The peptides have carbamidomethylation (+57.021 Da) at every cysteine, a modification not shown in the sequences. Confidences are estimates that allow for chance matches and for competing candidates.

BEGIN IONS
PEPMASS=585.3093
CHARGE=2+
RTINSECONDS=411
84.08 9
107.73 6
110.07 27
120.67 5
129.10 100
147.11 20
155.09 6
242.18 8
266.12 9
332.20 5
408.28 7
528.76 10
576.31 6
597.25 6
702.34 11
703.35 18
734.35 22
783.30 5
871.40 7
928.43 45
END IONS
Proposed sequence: LKGHCQ(deam)LGQK
Match probability: 0.80
Competing matches: LKGHCQLGQ(deam)K - 0.20
Species: Homo sapiens
Peak assignments for the leading candidate: {"84.08": "K-17 immonium", "110.07": "H immonium", "129.10": "y(1)-18", "147.11": "y(1)", "242.18": "b(2)", "332.20": "y(3)", "528.76": "y(9)^2+", "576.31": "p-18^2+", "734.35": "y(6)", "871.40": "y(7)", "928.43": "y(8)"}

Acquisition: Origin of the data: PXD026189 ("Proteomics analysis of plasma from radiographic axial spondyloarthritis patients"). Sample source (organism): Homo sapiens. The sample: material: depleted plasma; treatment: adalimumab; clinical group: axial spondyloarthritis, non-responder. Digestion was done with trypsin. The instrument used was Q Exactive HF.